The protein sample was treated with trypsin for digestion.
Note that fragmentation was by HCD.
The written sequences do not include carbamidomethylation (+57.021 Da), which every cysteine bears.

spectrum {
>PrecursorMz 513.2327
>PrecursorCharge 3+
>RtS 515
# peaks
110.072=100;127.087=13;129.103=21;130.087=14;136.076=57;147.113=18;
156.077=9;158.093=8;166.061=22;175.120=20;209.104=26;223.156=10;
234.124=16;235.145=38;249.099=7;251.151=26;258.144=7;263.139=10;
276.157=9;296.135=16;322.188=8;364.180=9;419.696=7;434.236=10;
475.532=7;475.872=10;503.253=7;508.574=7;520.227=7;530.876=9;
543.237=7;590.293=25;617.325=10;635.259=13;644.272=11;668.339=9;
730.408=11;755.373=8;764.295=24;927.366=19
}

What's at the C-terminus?
Arginine (R).

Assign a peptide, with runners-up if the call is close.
{"LHAMNDEHSEQAR": "near certain, 99%"}

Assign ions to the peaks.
[(175.120, "y1"), (503.253, "y4"), (590.293, "y5"), (364.180, "y6 2+"), (543.237, "y9 2+"), (644.272, "y11 2+"), (251.151, "b2"), (322.188, "b3"), (158.093, "y1-NH3"), (419.696, "y7-H2O 2+"), (635.259, "y11-H2O 2+"), (223.156, "a2"), (110.072, "immonium H")]

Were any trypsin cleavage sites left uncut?
Zero.

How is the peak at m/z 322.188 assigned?
The peak at m/z 322.188 comes from b3, that is, the first 3 residues (LHA), charge 1+.